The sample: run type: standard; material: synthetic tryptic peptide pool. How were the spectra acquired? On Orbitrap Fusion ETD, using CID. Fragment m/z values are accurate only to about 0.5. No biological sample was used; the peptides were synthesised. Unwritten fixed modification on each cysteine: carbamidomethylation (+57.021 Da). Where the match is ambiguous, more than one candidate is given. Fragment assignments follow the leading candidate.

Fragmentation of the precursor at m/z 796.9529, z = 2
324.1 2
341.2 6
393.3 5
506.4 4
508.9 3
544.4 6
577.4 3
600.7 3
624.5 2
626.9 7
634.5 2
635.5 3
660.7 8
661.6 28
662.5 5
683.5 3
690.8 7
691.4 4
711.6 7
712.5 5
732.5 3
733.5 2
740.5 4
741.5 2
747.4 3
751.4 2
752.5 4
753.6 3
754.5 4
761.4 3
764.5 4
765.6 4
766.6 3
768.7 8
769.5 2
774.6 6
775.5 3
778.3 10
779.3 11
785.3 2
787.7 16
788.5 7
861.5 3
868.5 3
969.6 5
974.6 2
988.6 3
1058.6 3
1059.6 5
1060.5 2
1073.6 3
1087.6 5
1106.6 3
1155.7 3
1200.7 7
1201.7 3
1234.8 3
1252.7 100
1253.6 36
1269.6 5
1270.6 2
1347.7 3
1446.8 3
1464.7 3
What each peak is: [(393.3, "y3 +FVK"), (506.4, "y4 +I"), (577.4, "y5 +A"), (740.5, "y6 +Y"), (868.5, "y7 +Q"), (969.6, "y8 +T"), (1155.7, "y9 +W"), (1252.7, "y10 +P"), (626.9, "y10++"), (747.4, "y12++ +LK"), (341.2, "b3 +[Acetyl]-GLK"), (624.5, "b5 +PW"), (1087.6, "b9"), (1200.7, "b10 +I"), (1347.7, "b11 +F"), (1446.8, "b12 +V"), (324.1, "b3-NH3"), (988.6, "a8"), (1059.6, "a9"), (787.7, "prec-H2O++"), (741.5, "y6 13C"), (1201.7, "b10 13C"), (1253.6, "y10 13C")]
Hits:
* [Acetyl]-GLKPWTQYAIFVK	very likely, 85%
* none of these	long shot, 15%
Mods: acetylation on the N-terminus
Theoretical neutral mass: 1591.8763 Da
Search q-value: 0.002
Observed mass: 1591.891 Da